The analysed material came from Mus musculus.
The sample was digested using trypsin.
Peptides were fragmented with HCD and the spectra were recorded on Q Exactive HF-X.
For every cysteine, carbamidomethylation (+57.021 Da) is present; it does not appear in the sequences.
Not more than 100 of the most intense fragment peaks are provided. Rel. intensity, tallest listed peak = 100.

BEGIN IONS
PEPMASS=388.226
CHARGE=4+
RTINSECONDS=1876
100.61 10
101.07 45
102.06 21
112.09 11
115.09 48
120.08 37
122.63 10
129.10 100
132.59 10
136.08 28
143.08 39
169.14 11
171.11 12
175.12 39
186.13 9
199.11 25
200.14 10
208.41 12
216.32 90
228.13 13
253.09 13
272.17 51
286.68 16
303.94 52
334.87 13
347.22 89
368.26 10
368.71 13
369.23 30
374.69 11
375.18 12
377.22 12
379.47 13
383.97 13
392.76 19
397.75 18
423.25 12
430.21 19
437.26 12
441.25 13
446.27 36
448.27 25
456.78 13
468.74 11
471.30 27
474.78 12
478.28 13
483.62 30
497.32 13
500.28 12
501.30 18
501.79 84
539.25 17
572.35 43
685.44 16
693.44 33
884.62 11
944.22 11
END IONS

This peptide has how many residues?
Its length is 14 residues.

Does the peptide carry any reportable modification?
No modifications to list.

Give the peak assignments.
{"immonium Q": 101.07, "immonium R-NH3": 112.09, "y1": 175.12, "y2": 272.17, "y5²⁺": 286.68, "b7-H2O²⁺": 374.69, "b7-NH3²⁺": 375.18, "p-NH3⁴⁺": 383.97, "y7²⁺": 392.76, "y8-NH3²⁺": 448.27, "y8²⁺": 456.78, "y4": 471.30, "y13³⁺": 483.62, "y9-H2O²⁺": 497.32, "b5": 539.25, "y5": 572.35, "y6": 685.44}

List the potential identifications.
TGKHDVQVLTAKPR
Confidence: secure

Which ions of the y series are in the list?
y1, y2, y4, y5, y6, y7, y8 and y13.

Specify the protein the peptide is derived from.
Chondroitin sulfate proteoglycan 4 (Cspg4, Q8VHY0), residues 2257 to 2270.

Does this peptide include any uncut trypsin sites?
1, located after K3.

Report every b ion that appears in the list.
b5.